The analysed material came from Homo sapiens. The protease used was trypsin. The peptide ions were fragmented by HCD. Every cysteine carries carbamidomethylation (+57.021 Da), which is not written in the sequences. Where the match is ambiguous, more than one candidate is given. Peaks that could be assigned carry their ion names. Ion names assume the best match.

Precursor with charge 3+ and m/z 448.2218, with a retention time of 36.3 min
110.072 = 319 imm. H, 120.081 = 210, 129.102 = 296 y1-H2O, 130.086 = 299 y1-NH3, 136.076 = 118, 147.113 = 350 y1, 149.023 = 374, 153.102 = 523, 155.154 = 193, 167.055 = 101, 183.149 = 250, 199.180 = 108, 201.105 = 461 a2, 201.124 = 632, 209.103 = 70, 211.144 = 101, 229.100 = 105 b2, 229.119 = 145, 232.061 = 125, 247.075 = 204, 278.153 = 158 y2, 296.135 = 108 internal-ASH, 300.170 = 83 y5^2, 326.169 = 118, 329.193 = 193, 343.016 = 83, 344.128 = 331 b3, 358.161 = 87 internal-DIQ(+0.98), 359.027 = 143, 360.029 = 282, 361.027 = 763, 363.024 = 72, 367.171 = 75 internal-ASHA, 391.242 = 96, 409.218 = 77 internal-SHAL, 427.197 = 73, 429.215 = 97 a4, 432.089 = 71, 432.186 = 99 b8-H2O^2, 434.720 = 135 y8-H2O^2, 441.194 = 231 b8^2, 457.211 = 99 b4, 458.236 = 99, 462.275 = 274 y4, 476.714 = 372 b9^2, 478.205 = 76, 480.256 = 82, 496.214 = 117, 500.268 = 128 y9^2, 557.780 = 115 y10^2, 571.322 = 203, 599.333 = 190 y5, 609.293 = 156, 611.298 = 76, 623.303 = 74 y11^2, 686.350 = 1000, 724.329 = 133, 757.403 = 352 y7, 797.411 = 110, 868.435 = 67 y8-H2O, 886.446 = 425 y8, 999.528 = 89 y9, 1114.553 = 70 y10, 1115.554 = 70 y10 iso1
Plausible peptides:
1) PMDIQ(+0.98)ASHALMK, firm
Mods: deamidation on Q5 | Calculated monoisotopic mass: 1341.6421 Da | Share of listed intensity explained: 44% | Protein: Gastrin-releasing peptide receptor (GRPR, P30550) | Location: 145-156 | Species: Homo sapiens | Precursor neutral mass: 1341.644 Da